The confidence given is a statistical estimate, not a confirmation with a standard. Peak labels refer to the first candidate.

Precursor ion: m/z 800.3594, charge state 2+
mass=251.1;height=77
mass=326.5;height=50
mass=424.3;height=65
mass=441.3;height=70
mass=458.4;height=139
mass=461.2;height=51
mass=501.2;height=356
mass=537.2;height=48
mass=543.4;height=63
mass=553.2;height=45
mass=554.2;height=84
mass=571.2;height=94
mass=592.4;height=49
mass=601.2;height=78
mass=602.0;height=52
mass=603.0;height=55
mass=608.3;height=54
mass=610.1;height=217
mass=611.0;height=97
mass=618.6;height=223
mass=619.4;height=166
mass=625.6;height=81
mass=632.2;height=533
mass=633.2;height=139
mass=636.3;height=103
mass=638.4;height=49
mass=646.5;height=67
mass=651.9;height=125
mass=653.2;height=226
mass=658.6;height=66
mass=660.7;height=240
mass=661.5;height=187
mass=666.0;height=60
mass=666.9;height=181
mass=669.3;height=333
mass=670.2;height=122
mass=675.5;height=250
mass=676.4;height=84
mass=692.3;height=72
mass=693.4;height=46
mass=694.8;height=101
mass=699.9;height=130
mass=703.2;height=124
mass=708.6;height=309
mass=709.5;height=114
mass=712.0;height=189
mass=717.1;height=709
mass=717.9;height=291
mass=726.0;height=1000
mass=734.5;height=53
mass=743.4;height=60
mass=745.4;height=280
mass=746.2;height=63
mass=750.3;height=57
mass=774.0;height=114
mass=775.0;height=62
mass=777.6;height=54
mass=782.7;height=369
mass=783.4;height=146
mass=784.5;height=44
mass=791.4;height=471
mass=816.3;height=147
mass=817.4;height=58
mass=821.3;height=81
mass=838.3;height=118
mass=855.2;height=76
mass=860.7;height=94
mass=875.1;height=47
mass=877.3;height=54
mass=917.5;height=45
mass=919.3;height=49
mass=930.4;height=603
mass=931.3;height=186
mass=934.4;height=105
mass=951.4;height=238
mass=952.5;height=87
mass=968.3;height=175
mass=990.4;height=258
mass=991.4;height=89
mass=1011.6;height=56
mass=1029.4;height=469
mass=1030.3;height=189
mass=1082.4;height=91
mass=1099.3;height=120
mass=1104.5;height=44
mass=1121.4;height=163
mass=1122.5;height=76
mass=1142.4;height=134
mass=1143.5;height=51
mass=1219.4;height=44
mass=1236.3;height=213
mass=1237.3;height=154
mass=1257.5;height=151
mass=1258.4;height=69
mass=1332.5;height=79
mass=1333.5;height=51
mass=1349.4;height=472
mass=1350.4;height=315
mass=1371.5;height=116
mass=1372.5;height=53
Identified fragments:
ion	m/z
y2 +TM	251.1
y4 +D(na)L	501.2
y5 +M	632.2
y6 +I	745.4
y7 +A	816.3
y8 +N	930.4
y9 +V	1029.4
y10 +I	1142.4
y11 +D	1257.5
y12 +N	1371.5
b4	458.4
b5 +I	571.2
b8 +VNA	855.2
b9 +I	968.3
b10 +M	1099.3
b12 +D(na)L	1349.4
b4-NH3	441.3
b5-H2O	553.2
b5-NH3	554.2
b6-NH3	653.2
b8-NH3	838.3
b9-NH3	951.4
b10-NH3	1082.4
b11-NH3	1219.4
b12-NH3	1332.5
precursor-H2O++	791.4
y5 iso1	633.2
y6 iso1	746.2
y7 iso1	817.4
y8 iso1	931.3
b9-NH3 iso1	952.5
y9 iso1	1030.3
y10 iso1	1143.5
y11 iso1	1258.4
b12-NH3 iso1	1333.5
b12 iso1	1350.4
y12 iso1	1372.5
Shortlist:
* NNNDIVNAIMDLTM + a sodium ion in place of a proton (+21.982 Da) (site open) (fairly high, 90%)
Measured neutral mass: 1598.704 Da

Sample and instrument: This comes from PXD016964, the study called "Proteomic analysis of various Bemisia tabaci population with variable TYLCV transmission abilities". Organism of origin: Bemisia tabaci. Experimental condition: material: whole adult insects; medium: cotton seedlings. The protease here was trypsin. Instrument for these spectra: LTQ Orbitrap Velos. Fragment tolerance: 0.5 m/z.